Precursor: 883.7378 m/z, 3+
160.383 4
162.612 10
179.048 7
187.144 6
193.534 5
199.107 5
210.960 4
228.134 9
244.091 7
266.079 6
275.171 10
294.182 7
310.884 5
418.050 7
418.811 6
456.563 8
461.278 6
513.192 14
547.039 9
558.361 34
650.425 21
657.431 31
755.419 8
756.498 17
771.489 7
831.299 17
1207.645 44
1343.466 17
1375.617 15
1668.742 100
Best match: LNEEDDDPGDNEVGC(cam)SFVVGLIQK 0.90
Elemental formula: C111H173N29O44S; Share of listed intensity explained: 41%; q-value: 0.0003; Protein: calpain-2 (LOC113065139, A0A6P6M6E5); Protein positions: 389-412; Precursor neutral mass: 2648.192 Da; Stretches of unproven order: L1-N2, E3-D7, P8-V13, G14-F17, G20-I22, Q23-K24
Fragment matches: y(11) 1207.65 | y(5) 558.36 | y(6) 657.43 | y(7) 756.50 | b(7) 831.30 | internal PGDNE 513.19 | y(2) 275.17 | b(2) 228.13 | internal NE 244.09

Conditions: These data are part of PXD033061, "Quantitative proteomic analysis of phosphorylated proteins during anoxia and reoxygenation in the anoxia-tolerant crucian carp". The biological source of the sample is Carassius carassius. Sample conditions: material: brain; extract: phosphopeptides (TiO2 enrichment). The proteins underwent trypsin digestion. Acquisition instrument: Q Exactive.